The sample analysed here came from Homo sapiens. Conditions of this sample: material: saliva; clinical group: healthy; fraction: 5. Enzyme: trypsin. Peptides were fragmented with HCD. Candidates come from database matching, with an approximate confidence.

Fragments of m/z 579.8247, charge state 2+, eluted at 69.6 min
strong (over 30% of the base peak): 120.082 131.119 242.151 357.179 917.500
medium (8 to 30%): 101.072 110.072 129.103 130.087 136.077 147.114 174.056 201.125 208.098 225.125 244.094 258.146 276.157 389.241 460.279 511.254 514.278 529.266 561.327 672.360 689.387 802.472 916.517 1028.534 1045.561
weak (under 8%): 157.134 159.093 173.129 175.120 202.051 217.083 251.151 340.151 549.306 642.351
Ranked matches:
1. LQDLQTALQ[Deamidated]K, very high, 99%
Mods: deamidation on Q9; Elemental formula: C50H87N13O18; Calculated monoisotopic mass: 1157.6292 Da; Precursor error: +4.9 ppm; Explained intensity: 62%; Bond coverage: 9 of 9; Stretches of unproven order: none
Annotated peaks:
147.114,y1
276.157,y2
389.241,y3
460.279,y4
561.327,y5
689.387,y6
802.472,y7
917.500,y8
1045.561,y9
242.151,b2
357.179,b3
129.103,y1-H2O
130.087,y1-NH3
258.146,y2-H2O
672.360,y6-NH3
1028.534,y9-NH3
514.278,y9-H2O++
225.125,b2-NH3
340.151,b3-NH3
244.094,int. QD
101.072,Imm-Q